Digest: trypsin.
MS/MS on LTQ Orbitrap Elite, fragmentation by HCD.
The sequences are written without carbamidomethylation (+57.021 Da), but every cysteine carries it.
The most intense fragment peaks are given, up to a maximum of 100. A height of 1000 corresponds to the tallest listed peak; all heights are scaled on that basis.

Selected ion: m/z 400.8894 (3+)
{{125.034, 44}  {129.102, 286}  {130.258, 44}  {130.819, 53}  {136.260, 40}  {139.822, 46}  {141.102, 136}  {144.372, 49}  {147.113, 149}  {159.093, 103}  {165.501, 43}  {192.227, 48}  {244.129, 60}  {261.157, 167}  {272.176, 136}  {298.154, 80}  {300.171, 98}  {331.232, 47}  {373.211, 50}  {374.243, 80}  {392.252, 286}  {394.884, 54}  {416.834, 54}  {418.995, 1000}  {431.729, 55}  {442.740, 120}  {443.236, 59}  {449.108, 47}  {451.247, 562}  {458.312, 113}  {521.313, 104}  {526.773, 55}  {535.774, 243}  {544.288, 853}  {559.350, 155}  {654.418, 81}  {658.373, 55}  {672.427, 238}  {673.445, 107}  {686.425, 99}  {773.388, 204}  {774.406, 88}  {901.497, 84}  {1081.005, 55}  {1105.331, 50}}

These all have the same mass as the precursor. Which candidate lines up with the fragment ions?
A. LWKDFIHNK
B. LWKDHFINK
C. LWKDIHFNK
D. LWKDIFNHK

Candidate B. b and y ions matched to peaks: 8 for A, 10 for B, 8 for C and 7 for D.

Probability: 99%
Fragment ions: y1+ (147.113), y2+ (261.157), y3+ (374.243), y4+ (521.313), y5+ (658.373), y6+ (773.388), y7+ (901.497), y7++ (451.247), y8++ (544.288), b2+ (300.171), y1-H2O+ (129.102), y2-NH3+ (244.129), y7-NH3++ (442.740), y8-NH3++ (535.774), a2+ (272.176), precursor-H2O+++ (394.884), imm. W (159.093)